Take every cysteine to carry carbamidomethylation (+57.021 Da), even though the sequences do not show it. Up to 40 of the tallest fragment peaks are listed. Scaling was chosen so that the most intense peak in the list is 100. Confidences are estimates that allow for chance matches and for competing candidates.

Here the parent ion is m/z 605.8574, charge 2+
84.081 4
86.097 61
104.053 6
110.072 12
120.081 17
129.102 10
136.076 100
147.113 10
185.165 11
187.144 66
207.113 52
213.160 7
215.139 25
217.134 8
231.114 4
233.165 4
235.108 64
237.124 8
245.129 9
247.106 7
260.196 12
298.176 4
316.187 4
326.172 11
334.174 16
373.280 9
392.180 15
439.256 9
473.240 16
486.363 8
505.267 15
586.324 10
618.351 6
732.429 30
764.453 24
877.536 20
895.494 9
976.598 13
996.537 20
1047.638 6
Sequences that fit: {"YAVLYDIILK": "99%"}
Calculated monoisotopic mass: 1209.7009 Da
Mass error: -0.5 ppm
Cleavages seen: 8 of 9
Annotation:
84.081 4 imm. K-NH3
86.097 61 imm. L/I
104.053 6 ?
110.072 12 ?
120.081 17 ?
129.102 10 y1-H2O
136.076 100 imm. Y
147.113 10 y1
185.165 11 internal-VL-CO
187.144 66 ?
207.113 52 a2
213.160 7 internal-VL
215.139 25 ?
217.134 8 ?
231.114 4 ?
233.165 4 ?
235.108 64 b2
237.124 8 ?
245.129 9 ?
247.106 7 ?
260.196 12 y2
298.176 4 ?
316.187 4 ?
326.172 11 ?
334.174 16 b3
373.280 9 y3
392.180 15 internal-LYD
439.256 9 ?
473.240 16 ?
486.363 8 y4
505.267 15 internal-LYDI
586.324 10 ?
618.351 6 ?
732.429 30 ?
764.453 24 y6
877.536 20 y7
895.494 9 ?
976.598 13 y8
996.537 20 ?
1047.638 6 y9

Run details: Sampled organism(s): Homo sapiens. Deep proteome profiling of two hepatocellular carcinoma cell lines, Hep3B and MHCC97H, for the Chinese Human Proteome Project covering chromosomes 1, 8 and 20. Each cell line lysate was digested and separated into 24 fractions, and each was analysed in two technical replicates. Sample details: run type: fraction series; strain: MHCC97H; material: cells; health: hepatocellular carcinoma; method: Q Exactive, data-dependent LC-MS/MS; fraction: fraction 16. Fragmentation used: HCD.